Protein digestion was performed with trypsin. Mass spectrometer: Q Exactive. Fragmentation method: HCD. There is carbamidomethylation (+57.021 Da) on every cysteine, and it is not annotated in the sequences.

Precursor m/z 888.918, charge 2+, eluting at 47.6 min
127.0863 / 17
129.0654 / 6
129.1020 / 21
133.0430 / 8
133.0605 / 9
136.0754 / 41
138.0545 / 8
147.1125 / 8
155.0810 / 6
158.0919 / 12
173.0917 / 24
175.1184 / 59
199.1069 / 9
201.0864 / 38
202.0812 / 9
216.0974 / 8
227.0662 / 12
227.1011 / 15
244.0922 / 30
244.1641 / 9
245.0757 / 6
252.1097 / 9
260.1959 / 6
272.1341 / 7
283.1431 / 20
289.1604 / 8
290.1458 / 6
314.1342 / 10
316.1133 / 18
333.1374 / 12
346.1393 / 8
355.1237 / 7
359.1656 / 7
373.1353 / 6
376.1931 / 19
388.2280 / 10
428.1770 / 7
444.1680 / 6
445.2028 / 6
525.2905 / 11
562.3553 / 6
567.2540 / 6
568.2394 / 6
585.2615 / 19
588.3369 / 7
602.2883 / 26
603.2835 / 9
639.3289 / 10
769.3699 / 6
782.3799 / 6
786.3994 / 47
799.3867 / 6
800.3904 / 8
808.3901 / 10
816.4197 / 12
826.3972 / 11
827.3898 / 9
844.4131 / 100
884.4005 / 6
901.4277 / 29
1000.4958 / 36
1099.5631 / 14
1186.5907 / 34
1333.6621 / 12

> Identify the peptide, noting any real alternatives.
AEDQFSVVDFNHNVR
Match probability: 99%

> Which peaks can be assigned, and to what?
y1-NH3 158.09, a2 173.09, y1 175.12, b2 201.09, b3 316.11, int(EDQ-H2O) 355.12, int(EDQ) 373.14, y3 388.23, b4 444.17, y4 525.29, y5 639.33, y6-NH3 769.37, y6 786.40, y7-NH3 884.40, y7 901.43, y8 1000.50, y9 1099.56, y10 1186.59, y11 1333.66

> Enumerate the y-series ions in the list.
y1, y3, y4, y5, y6, y7, y8, y9, y10 and y11.

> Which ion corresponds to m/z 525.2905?
The ion observed at m/z 525.2905 is y4. It represents the last 4 residues (HNVR), charge 1+.

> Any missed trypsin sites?
Zero missed sites.